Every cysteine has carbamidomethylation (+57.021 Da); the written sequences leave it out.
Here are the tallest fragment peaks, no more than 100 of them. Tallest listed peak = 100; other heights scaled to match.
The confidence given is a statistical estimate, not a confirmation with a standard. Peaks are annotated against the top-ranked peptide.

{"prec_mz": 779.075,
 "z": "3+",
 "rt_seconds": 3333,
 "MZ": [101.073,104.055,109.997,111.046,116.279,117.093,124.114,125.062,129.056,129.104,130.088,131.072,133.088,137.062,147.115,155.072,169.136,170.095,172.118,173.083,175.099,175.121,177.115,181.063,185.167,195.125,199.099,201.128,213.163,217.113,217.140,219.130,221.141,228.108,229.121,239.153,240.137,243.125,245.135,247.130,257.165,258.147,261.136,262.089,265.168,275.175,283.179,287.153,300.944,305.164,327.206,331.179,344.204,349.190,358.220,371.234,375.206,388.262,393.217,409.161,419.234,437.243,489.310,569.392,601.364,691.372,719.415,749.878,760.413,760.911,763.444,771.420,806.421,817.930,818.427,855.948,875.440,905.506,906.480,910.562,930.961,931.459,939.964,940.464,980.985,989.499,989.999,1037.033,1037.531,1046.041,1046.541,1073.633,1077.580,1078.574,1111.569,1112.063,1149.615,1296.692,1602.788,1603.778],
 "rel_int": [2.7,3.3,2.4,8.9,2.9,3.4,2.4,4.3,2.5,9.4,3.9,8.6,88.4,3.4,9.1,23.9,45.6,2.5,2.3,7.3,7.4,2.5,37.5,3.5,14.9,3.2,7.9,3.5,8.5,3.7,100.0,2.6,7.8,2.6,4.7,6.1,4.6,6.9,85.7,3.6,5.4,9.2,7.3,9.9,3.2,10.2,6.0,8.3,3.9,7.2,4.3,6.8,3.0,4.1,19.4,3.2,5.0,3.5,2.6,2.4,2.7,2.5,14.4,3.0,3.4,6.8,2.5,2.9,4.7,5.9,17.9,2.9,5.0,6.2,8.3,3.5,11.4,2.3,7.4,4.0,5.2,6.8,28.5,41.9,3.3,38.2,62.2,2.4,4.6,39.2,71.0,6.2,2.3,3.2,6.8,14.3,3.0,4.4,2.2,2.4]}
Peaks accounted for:
  217.140 a2
  245.135 b2
  1046.541 y18²⁺ M+1
  989.999 y17²⁺ M+1
  940.464 y16²⁺ M+1
  1046.041 y18²⁺
  989.499 y17²⁺
  939.964 y16²⁺
  358.220 b3
  489.310 y4
  1112.063 y19²⁺ M+1
  875.440 y15²⁺
  275.175 y2
  129.104 y1-H2O
  258.147 y2-NH3
  147.115 y1
  818.427 y14²⁺ M+1
  691.372 y6
  931.459 y16-NH3²⁺
  1111.569 y19²⁺
  817.930 y14²⁺
  760.911 y13²⁺ M+1
  257.165 y2-H2O
  930.961 y16-H2O²⁺
  760.413 y13²⁺
  1037.531 y18-NH3²⁺
  130.088 y1-NH3
  388.262 y3
  104.055 immonium M
  980.985 y17-NH3²⁺
  371.234 y3-NH3
  344.204 int MIV
  101.073 immonium Q
  1037.033 y18-H2O²⁺
  905.506 y8
Rank 1: IMIVEDDETIRDTISDTLQK - confident
Explained intensity: 57%
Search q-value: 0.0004
From protein: DNA-binding response regulator (CKN69_08240, A0A2R7ZZC3)
Residues: 4-23
Species: Carnobacterium divergens
Observed mass: 2334.203 Da
Residues whose order the peaks leave open: E8-D12, T13-I14, S15-D16

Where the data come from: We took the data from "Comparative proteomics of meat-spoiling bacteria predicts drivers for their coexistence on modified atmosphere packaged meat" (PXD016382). Sample conditions: material: bacterial cells; medium: meat simulation medium; time: exponential growth phase. The sample was digested using trypsin. Acquisition: HCD on Q Exactive HF-X.